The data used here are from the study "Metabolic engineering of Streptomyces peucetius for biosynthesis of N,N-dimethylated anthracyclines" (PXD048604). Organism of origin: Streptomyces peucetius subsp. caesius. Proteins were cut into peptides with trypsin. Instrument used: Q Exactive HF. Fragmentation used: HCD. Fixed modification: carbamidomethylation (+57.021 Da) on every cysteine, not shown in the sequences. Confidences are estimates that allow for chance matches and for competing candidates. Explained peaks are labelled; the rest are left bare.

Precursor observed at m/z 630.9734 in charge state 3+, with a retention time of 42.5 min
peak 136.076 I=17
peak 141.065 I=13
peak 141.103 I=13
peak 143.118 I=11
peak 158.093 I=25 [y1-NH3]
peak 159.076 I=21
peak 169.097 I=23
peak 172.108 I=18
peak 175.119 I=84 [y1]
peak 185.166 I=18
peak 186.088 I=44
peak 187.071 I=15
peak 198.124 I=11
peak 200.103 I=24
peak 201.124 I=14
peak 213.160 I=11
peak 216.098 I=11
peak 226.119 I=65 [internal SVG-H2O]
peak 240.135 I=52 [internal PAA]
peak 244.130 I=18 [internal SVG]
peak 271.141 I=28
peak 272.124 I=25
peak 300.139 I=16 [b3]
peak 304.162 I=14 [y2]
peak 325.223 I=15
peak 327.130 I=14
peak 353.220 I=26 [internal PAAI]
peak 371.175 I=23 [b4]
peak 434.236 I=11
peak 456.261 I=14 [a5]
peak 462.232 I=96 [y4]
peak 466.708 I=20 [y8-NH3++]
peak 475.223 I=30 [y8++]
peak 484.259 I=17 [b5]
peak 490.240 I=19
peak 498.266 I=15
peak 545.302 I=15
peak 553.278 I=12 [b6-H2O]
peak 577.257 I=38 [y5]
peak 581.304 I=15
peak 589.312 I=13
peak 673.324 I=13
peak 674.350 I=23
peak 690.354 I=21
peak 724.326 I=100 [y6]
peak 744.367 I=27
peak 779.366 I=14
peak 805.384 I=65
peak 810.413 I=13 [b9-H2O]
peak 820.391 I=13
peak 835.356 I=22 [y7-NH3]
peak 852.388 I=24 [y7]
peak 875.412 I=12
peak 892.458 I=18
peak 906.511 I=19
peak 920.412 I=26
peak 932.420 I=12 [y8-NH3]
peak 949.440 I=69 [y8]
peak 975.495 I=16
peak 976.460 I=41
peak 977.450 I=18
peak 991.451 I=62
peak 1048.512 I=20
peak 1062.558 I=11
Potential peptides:
  MPAAISVGTNPQFDGTER: 99%
Modified residues: none; Formula: C80H127N23O28S; Calculated mass: 1889.8942 Da; Share of listed intensity explained: 48%; Backbone bonds with an ion: 10 of 17; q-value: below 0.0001; Taxon: Streptomyces peucetius; Precursor neutral mass: 1889.898 Da; Stretches of unproven order: M1-A3, S6-N10, G15-T16